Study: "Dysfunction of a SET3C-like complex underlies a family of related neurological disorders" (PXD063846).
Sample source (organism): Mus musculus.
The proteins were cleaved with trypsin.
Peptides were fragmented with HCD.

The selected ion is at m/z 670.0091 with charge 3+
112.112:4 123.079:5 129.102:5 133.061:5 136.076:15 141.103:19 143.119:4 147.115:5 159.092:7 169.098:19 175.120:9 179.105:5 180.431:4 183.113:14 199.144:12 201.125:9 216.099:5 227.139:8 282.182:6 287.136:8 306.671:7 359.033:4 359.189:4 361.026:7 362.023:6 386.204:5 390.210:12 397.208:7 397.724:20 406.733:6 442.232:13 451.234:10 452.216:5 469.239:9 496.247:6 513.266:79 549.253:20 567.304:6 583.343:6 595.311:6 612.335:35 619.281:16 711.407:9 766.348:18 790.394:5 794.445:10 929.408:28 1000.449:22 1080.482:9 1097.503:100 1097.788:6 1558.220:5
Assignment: (+26.02)-TVTNAVVTVPAYFNDSQR
Match probability: 75%
Identified fragments: 175.120 y1 | 390.210 y3 | 619.281 y5 | 766.348 y6 | 929.408 y7 | 1000.449 y8 | 1097.503 y9 | 549.253 y9++ | 227.139 b2 | 442.232 b4 | 513.266 b5 | 612.335 b6 | 711.407 b7 | 1080.482 y9-NH3 | 496.247 b5-NH3 | 595.311 b6-NH3 | 794.445 b8-H2O | 199.144 a2 | 141.103 int(PA-CO) | 169.098 int(PA) | 183.113 int(VT-H2O) | 201.125 int(VT) | 216.099 int(TN) | 287.136 int(TNA) | 386.204 int(VTNA) | 136.076 Y immonium